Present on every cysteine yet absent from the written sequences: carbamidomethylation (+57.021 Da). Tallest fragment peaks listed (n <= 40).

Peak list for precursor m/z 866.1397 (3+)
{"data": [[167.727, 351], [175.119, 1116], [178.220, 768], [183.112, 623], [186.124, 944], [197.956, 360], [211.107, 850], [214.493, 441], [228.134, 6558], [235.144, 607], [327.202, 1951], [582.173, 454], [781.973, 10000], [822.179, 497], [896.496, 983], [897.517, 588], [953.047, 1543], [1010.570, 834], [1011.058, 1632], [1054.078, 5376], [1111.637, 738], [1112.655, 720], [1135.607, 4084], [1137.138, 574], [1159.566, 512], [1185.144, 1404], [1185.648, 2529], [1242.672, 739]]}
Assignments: 175.119 y1, 1111.637 y10, 781.973 y14 2+, 953.047 y17 2+, 1010.570 y18 2+, 1054.078 y19 2+, 1135.607 y20 2+, 1185.144 y21 2+, 228.134 b2, 327.202 b3, 211.107 b2-NH3, 1185.648 y21 2+ isotope
Leading candidate: INVYSDLNDPVVRPLGSENLLLR 0.90
Modified residues: none
Error: -1.8 ppm
Share of listed intensity explained: 77%
Protein match: Phospholipid-transporting ATPase IH (ATP11A, P98196)
Location: 230-252
Organism: Homo sapiens
Order not fixed by the main ion series: I1-N2, L7-D9, P10-R13, P14-L22

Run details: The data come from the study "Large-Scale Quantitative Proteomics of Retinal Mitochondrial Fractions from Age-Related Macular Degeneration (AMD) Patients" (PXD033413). Sampled organism(s): Homo sapiens. Conditions of this sample: material: retinal pigment epithelium, organelle-enriched fraction; clinical group: early AMD (Minnesota Grading System stage 2). Digestion of the proteins employed trypsin. The measurements were made on Orbitrap Fusion Lumos.